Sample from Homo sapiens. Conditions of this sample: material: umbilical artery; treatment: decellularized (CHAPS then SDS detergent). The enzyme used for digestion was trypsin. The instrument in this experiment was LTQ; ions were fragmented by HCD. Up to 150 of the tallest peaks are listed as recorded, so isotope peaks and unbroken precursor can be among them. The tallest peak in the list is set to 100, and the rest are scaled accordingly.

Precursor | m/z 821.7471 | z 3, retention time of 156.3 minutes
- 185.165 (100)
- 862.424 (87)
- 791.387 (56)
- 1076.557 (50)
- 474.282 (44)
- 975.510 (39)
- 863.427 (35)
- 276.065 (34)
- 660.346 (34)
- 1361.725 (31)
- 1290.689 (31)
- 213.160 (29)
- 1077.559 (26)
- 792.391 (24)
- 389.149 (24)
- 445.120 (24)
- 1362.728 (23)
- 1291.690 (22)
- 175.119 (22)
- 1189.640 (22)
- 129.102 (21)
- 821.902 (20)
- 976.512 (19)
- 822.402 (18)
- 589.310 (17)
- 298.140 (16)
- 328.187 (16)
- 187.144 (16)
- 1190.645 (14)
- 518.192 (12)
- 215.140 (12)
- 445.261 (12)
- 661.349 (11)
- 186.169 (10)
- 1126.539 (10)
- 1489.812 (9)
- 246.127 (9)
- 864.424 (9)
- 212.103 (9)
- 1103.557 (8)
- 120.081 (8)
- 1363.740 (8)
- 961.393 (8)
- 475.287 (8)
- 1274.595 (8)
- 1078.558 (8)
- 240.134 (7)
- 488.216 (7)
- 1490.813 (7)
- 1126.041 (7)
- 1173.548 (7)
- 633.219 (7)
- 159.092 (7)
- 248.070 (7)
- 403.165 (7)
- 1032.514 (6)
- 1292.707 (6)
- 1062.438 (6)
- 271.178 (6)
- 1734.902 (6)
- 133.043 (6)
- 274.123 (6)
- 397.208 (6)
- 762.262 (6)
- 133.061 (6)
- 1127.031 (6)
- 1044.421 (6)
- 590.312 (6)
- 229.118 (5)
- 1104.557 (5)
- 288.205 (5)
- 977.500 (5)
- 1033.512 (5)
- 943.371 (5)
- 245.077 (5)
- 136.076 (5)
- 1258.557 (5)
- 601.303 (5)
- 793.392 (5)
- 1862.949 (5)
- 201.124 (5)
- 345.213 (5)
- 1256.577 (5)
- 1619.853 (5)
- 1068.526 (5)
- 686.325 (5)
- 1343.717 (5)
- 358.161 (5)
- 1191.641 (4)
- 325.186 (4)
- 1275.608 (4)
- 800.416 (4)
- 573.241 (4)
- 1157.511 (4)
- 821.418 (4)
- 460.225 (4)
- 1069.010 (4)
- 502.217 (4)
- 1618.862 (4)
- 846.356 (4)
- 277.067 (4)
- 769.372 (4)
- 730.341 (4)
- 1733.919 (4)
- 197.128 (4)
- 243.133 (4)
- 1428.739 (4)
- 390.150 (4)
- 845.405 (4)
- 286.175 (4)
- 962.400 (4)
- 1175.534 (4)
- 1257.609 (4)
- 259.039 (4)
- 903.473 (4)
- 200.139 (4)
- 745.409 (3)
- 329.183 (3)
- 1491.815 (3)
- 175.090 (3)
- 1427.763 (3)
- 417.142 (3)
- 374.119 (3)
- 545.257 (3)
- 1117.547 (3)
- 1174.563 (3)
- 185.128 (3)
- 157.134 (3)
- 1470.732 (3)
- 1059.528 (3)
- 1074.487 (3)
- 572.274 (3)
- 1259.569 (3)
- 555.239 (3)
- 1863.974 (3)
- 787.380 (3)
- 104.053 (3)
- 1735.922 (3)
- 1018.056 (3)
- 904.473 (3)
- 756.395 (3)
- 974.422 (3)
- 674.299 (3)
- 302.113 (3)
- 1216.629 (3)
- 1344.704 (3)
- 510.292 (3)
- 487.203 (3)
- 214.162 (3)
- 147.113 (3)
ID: VIDC(cam)LEDEKATLTLAMADWLR, near certain, 99%
Modified residues: carbamidomethylation on C4 | Elemental formula: C107H175N27O35S2 | Precursor error: +0.4 ppm | Cleavages seen: 19 of 20 | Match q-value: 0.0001 | Protein: Synemin (SYNM, O15061) | Location: 272-292 | Observed mass: 2462.219 Da | Order not fixed by the main ion series: V1-I2
Annotated peaks:
- y1 +R, 175.119
- y2 +L, 288.205
- y3 +W, 474.282
- y4 +D, 589.310
- y5 +A, 660.346
- y6 +M, 791.387
- y7 +A, 862.424
- y8 +L, 975.510
- y9 +T, 1076.557
- y10 +L, 1189.640
- y11 +T, 1290.689
- y12 +A, 1361.725
- y13 +K, 1489.812
- y13^2, 745.409
- y14 +E, 1618.862
- y16 +ED, 1862.949
- y18^2 +C(cam)L, 1068.526
- y19^2 +D, 1126.041
- b2 +VI, 213.160
- b3 +D, 328.187
- b4 +C(cam), 488.216
- b5 +L, 601.303
- b6 +E, 730.341
- b8 +DE, 974.422
- b10 +KA, 1173.548
- b11 +T, 1274.595
- y2-NH3, 271.178
- y9-NH3, 1059.528
- y12-H2O, 1343.717
- b11-H2O, 1256.577
- a2, 185.165
- a4, 460.225
- int LA-CO, 157.134
- int LA, 185.128
- int TL-CO, 187.144
- int TL-H2O, 197.128
- int KA, 200.139
- int ID-CO, 201.124
- int TL, 215.140
- int ID, 229.118
- int LE, 243.133
- int ED, 245.077
- int C(cam)L-CO, 246.127
- int DC(cam)-CO, 248.070
- int C(cam)L, 274.123
- int DC(cam), 276.065
- int ATL, 286.175
- int DW, 302.113
- int EKA, 329.183
- int LED, 358.161
- int EDE, 374.119
- int IDC(cam), 389.149
- int C(cam)LE, 403.165
- int LEDE, 487.203
- int EDEK, 502.217
- int DC(cam)LE, 518.192
- imm M, 104.053
- imm C(cam), 133.043
- imm W, 159.092
- a2 isotope, 186.169
- b2 isotope, 214.162
- int DC(cam) isotope, 277.067
- int IDC(cam) isotope, 390.150
- y3 isotope, 475.287
- y4 isotope, 590.312
- y5 isotope, 661.349
- y6 isotope, 792.391
- y6 2nd isotope, 793.392
- y7 isotope, 863.427
- y7 2nd isotope, 864.424
- y8 isotope, 976.512
- y8 2nd isotope, 977.500
- y18^2 isotope, 1069.010
- y9 isotope, 1077.559
- y9 2nd isotope, 1078.558
- y19^2 isotope, 1126.539
- y19^2 2nd isotope, 1127.031
- b10 isotope, 1174.563
- y10 isotope, 1190.645
- y10 2nd isotope, 1191.641
- b11 isotope, 1275.608
- y11 isotope, 1291.690
- y11 2nd isotope, 1292.707
- y12-H2O isotope, 1344.704
- y12 isotope, 1362.728
- y12 2nd isotope, 1363.740
- y13 isotope, 1490.813
- y13 2nd isotope, 1491.815
- y14 isotope, 1619.853
- y16 isotope, 1863.974